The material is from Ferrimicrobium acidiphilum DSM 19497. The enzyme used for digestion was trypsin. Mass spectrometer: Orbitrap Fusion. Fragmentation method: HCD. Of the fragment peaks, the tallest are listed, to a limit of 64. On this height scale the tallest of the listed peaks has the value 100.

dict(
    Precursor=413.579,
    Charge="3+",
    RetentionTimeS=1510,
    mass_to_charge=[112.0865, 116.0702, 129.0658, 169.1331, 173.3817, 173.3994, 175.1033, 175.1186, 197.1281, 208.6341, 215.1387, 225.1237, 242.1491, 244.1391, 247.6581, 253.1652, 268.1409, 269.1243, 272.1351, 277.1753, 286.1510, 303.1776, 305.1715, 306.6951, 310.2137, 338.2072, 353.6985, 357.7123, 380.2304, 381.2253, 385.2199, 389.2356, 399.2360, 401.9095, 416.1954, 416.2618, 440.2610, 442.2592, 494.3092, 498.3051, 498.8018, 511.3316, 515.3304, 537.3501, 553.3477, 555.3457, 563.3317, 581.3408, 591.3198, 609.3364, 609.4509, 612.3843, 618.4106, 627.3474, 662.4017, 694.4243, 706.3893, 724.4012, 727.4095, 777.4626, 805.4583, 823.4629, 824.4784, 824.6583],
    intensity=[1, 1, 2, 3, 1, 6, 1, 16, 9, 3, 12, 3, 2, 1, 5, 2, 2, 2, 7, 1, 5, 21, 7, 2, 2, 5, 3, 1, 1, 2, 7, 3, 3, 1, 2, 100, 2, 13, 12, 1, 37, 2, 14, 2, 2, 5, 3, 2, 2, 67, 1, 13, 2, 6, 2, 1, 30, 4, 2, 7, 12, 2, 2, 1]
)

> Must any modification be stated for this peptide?
Negative.

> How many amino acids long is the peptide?
The peptide has 10 residues.

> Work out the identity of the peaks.
y3 = 416.26; b5-H2O = 609.34; y8^2 = 498.80; b6-H2O = 706.39; y2 = 303.18; y1 = 175.12; y4 = 515.33; y7^2 = 442.26; y5 = 612.38; b7-H2O = 805.46; b4-H2O = 494.31; a2 = 215.14; PV internal = 197.13; b5-H2O^2 = 305.17; RD internal = 272.14; LRD internal = 385.22; b5 = 627.35; y9^2 = 555.35; y2-NH3 = 286.15; b3-H2O = 338.21; b4-H2O^2 = 247.66; b6 = 724.40; b6-H2O^2 = 353.70; PV-CO internal = 169.13; y3^2 = 208.63; b2-H2O = 225.12; y3-NH3 = 399.24; y6 = 727.41; IQ internal = 242.15; b7 = 823.46; PVI internal = 310.21; y5^2 = 306.70; y4-NH3 = 498.31; imm(R-NH3) = 112.09; RD-CO internal = 244.14

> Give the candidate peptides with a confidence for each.
* EILRDPVIQR - high, 99%